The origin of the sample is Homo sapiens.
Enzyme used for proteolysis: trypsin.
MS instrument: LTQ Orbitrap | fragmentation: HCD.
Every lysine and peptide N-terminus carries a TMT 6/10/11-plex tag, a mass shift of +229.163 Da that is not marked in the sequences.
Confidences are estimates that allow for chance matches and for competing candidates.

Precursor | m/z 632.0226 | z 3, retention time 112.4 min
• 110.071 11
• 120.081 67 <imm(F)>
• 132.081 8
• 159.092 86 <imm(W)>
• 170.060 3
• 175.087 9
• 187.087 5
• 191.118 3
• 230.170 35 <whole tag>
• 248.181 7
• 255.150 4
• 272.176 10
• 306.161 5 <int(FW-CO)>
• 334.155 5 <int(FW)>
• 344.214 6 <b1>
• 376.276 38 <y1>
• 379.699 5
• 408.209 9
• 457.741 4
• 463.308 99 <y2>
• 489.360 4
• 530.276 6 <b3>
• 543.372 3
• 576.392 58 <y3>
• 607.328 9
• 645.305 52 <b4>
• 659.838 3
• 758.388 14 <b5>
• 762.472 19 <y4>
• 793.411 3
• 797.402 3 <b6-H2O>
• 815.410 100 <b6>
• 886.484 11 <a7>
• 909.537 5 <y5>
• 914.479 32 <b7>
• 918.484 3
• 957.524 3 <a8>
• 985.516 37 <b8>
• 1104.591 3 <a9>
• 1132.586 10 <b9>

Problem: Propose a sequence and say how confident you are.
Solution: NGEDLGVAFWISK
Confidence: 99%
Not ruled out: none close